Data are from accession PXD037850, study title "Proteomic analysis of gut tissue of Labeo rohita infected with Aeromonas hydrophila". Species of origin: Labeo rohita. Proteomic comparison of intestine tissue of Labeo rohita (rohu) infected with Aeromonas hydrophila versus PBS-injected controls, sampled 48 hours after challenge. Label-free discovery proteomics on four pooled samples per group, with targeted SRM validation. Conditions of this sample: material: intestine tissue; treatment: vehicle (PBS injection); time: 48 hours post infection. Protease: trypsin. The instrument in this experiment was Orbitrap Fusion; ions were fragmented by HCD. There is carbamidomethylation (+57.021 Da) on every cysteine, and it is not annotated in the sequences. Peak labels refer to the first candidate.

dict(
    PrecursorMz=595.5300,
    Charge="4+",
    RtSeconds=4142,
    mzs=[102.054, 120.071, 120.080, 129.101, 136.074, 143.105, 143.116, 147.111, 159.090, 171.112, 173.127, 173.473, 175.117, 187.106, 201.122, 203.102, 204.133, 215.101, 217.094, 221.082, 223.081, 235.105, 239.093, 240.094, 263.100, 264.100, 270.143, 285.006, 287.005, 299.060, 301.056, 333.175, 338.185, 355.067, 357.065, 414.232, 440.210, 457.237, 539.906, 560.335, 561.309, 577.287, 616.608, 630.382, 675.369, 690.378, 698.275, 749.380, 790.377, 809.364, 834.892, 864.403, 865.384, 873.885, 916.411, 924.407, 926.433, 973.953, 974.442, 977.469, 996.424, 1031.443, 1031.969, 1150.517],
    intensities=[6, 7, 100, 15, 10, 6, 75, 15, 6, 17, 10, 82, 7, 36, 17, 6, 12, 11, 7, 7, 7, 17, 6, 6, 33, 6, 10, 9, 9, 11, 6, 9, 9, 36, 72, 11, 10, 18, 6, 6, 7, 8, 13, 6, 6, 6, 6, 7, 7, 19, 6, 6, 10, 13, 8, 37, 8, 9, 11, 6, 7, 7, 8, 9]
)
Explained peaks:
immonium E 102.054
immonium F 120.080
y_1-H2O 129.101
a_2 143.116
y_1 147.111
b_2 171.112
internal VT-CO 173.127
y_2-NH3 187.106
internal VT 201.122
y_2 204.133
internal DV 215.101
internal FD-CO 235.105
internal FD 263.100
y_3 333.175
y_6²⁺ 338.185
y_4-H2O 414.232
y_14³⁺ 539.906
y_5 560.335
y_16³⁺ 616.608
y_6 675.369
y_14²⁺ 809.364
y_15²⁺ 873.885
y_16²⁺ 924.407
y_17²⁺ 973.953
Peptide call: GLFDVTEGCHLSCLDDKVEGK - confident
Mass error: +1.1 ppm; Bond coverage: 10 of 20; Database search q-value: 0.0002; Measured neutral mass: 2378.091 Da